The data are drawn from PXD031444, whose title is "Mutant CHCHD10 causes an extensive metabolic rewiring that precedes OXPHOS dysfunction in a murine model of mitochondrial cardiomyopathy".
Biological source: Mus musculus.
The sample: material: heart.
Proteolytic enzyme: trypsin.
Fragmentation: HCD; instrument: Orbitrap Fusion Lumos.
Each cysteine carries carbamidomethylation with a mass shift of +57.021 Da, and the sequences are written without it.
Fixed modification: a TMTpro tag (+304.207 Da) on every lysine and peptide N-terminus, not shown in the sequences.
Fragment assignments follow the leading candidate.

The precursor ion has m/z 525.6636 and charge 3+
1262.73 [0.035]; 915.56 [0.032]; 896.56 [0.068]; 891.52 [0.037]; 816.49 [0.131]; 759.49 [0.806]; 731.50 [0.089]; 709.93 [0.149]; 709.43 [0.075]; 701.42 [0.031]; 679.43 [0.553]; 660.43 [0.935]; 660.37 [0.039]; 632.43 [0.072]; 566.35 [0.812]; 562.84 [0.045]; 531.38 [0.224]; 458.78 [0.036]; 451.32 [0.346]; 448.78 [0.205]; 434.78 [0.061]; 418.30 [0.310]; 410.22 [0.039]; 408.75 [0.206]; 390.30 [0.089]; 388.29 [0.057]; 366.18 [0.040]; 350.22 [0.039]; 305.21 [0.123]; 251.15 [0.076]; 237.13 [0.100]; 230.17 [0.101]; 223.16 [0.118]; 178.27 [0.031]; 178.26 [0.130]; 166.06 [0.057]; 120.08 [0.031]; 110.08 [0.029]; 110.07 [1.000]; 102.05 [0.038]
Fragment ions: no ion series assigned
Match: unassigned